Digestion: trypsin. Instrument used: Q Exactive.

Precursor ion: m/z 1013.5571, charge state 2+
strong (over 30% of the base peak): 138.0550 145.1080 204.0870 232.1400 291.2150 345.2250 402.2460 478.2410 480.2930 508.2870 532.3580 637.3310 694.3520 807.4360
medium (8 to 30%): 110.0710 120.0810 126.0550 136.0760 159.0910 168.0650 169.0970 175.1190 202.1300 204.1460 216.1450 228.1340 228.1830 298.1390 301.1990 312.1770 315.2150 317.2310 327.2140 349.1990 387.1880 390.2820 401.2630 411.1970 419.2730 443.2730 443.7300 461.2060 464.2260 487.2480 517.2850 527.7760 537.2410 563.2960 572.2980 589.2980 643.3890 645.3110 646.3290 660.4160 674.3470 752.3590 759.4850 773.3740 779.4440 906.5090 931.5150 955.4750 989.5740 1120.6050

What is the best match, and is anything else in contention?
1. [iTRAQ4plex]-SLYEGLVMTEVQIQK[iTRAQ4plex] (near certain)

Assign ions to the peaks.
136.0760 → Imm-Y
145.1080 → tag ion
204.1460 → a(1)
228.1340 → int VQ
232.1400 → b(1)
291.2150 → y(1)
317.2310 → a(2)
327.2140 → b(2)-H2O
345.2250 → b(2)
401.2630 → y(2)-H2O
402.2460 → y(2)-NH3
419.2730 → y(2)
461.2060 → int VMTE
480.2930 → a(3)
508.2870 → b(3)
532.3580 → y(3)
637.3310 → b(4)
643.3890 → y(4)-NH3
660.4160 → y(4)
694.3520 → b(5)
759.4850 → y(5)
779.4440 → a(6)
807.4360 → b(6)
906.5090 → b(7)
989.5740 → y(7)
1120.6050 → y(8)

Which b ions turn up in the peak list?
b1, b2, b3, b4, b5, b6 and b7.